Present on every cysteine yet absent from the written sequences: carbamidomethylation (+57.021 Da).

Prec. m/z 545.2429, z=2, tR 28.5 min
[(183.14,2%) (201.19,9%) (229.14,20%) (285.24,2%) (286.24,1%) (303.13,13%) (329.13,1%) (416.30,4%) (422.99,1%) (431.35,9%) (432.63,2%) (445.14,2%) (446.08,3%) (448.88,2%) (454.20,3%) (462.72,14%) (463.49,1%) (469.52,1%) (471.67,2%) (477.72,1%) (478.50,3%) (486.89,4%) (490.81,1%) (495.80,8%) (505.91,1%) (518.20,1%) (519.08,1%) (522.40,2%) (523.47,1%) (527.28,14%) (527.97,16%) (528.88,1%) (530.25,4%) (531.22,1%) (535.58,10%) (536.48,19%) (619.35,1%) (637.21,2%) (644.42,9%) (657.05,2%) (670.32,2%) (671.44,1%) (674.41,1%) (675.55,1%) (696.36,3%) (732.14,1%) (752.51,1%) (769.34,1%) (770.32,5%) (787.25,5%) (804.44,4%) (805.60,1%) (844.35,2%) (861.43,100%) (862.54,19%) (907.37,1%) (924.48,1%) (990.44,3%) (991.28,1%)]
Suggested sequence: VEGCNNIHF - very strong, 99%
Monoisotopic mass: 1088.4709 Da; Precursor mass error: +0.3 ppm; Explained intensity: 72%; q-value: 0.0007; Specificity: one end was not made by the enzyme
Labelled peaks: a2 (201.19), b2 (229.14), y2-18 (285.24), y2 (303.13), y3 (416.30), y7^2 (431.35), b4 (446.08), b8^2 (462.72), y8-18^2 (486.89), y8^2 (495.80), y4 (530.25), y4+i (531.22), p-18^2 (536.48), y5 (644.42), b7-17 (770.32), y6 (804.44), y6+i (805.60), y7 (861.43), y7+i (862.54), y8 (990.44), y8+i (991.28)

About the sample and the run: The analysed material came from Verticillium longisporum. The sample: strain: Vl43; material: culture supernatant (exoproteome); medium: simulated xylem medium; time: 4 days in test medium after 4 days pre-culture. Cleavage enzyme: trypsin. Instrument and fragmentation method: LTQ Orbitrap Velos, CID. The fragment scans are low resolution (about ±0.5 m/z).